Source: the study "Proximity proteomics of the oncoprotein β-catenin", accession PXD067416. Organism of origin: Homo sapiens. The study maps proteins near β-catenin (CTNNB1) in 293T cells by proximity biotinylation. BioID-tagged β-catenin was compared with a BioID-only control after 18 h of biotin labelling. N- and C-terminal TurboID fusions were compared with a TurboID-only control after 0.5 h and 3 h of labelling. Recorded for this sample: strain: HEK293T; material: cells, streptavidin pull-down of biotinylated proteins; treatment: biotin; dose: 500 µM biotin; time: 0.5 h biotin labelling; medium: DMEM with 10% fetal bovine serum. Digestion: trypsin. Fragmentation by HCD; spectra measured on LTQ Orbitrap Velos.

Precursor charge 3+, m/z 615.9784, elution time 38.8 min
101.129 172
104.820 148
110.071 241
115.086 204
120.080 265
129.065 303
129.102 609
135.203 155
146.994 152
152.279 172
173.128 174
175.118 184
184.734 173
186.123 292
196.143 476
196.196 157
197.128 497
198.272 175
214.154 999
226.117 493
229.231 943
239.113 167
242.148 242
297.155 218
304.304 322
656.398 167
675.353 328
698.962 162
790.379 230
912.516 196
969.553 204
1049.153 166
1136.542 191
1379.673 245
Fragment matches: 175.118 -> y1 | 214.154 -> a2 | 242.148 -> b2 | 297.155 -> int. PQA | 675.353 -> y5 | 790.379 -> y6 | 1136.542 -> y9 | 1379.673 -> y12
Suggested sequence: QIPQATASMKDGKWER, highly likely, 90%
Chemical formula: C79H128N24O25S
Calculated mass: 1844.9203 Da
Precursor mass error: -3.8 ppm
Share of listed intensity explained: 27%
Bonds covered: 6 of 15
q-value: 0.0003
Residues the ladder does not order: Q1-I2, P3-Q4, A5-A7, S8-K10, G12-E15